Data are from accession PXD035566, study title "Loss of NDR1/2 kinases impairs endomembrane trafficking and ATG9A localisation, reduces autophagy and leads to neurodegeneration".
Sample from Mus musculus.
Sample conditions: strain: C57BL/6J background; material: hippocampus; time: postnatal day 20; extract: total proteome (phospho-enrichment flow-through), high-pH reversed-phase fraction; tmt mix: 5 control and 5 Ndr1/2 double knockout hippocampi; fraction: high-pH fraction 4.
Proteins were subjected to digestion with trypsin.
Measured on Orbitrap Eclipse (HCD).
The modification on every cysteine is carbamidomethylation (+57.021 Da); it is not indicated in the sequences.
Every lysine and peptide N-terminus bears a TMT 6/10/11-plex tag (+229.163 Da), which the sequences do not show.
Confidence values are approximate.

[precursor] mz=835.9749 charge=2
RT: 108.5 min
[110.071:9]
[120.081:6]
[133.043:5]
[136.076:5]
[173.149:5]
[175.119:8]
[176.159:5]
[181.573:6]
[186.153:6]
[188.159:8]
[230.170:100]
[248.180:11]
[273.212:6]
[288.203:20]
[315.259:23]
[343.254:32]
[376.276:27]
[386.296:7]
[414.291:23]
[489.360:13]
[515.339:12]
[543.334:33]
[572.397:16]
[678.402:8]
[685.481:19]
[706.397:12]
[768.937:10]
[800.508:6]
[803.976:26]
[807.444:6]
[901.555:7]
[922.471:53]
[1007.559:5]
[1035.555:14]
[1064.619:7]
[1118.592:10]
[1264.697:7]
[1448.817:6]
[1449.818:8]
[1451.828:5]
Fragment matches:
y1 +K 376.276
y2 +L 489.360
b1 +L 343.254
b2 +A 414.291
b3 +E 543.334
b4 +Y 706.397
b5 +T 807.444
b6 +D 922.471
b7 +L 1035.555
y3-64 572.397
y4-64 685.481
y5-64 800.508
y6-64 901.555
y7-64 1064.619
y9-64 1264.697
b8-64 1118.592
a1 315.259
a2 386.296
a3 515.339
a4 678.402
a7 1007.559
p-64^2+ 803.976
immonium Y 136.076
whole tag 230.170
Assignment: LAEYTDLM[+15.9949]LK
Posterior probability: 99%
PTMs: oxidation on M8; Formula: C70[13C]8H129N13[15N]2O22S; Bond coverage: 9 of 9; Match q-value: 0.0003; Precursor neutral mass: 1669.935 Da; Order not fixed by the main ion series: none